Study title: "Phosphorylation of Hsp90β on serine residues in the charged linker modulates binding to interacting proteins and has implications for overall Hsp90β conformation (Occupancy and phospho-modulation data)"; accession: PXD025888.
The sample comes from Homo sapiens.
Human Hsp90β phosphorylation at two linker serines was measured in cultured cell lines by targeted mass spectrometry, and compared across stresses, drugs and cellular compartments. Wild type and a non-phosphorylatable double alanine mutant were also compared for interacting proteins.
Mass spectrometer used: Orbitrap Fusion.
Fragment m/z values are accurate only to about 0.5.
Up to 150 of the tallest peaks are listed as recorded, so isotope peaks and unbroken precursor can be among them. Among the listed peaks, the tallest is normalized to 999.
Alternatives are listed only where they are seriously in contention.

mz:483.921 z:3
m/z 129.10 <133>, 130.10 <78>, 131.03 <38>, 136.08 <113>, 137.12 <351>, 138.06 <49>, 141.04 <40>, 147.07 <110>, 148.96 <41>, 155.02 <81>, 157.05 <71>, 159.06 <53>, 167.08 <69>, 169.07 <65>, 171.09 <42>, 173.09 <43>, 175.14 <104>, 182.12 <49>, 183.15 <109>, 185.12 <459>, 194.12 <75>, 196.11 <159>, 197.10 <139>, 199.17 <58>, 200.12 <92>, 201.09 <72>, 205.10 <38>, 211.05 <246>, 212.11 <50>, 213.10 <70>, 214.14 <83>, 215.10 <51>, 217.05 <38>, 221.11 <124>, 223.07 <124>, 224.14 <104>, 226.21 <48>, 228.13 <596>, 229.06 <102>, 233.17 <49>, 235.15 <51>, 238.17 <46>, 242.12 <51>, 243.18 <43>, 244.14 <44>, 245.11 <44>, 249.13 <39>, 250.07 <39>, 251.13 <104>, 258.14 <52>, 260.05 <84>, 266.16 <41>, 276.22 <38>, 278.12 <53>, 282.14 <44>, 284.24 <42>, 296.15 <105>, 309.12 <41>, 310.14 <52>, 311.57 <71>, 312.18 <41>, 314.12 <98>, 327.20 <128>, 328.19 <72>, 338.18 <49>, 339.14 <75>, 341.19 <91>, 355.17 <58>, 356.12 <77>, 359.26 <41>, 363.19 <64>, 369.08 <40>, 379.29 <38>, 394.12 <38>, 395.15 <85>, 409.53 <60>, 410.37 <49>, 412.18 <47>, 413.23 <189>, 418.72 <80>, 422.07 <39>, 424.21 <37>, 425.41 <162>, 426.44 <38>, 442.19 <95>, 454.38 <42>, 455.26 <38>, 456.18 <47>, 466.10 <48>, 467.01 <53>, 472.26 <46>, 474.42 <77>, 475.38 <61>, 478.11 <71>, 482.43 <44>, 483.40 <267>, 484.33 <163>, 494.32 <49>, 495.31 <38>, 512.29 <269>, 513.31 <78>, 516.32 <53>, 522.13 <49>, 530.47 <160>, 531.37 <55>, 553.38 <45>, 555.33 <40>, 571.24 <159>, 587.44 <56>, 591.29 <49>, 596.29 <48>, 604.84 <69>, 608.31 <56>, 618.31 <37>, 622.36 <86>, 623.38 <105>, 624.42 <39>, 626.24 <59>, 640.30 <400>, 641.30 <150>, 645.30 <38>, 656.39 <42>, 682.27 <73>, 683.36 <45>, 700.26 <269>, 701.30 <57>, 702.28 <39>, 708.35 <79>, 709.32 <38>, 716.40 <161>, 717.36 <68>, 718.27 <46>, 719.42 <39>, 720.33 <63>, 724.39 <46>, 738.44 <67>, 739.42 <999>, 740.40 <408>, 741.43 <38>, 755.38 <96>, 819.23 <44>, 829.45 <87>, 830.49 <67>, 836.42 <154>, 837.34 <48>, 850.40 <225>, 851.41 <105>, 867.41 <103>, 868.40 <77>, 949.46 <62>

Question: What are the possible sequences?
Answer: QLMQLK[+8.0142]EEQER[+10.0083] (very strong)

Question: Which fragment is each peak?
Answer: 185.12 is y1+, 214.14 is a2+, 242.12 is b2+, 296.15 is y2-H2O+, 314.12 is y2+, 442.19 is y3+, 571.24 is y4+, 700.26 is y5+, 701.30 is y5+ iso1, 836.42 is y6+, 837.34 is y6+ iso1, 949.46 is y7+

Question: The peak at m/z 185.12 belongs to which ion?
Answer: The peak at m/z 185.12 is y1+: the last residue (R), charge 1+.

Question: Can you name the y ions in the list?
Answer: y1, y2, y3, y4, y5, y6 and y7.

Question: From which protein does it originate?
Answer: Differentially expressed in FDCP 6 homolog (DEF6, Q9H4E7), residues 472 to 482.

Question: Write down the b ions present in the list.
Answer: b2.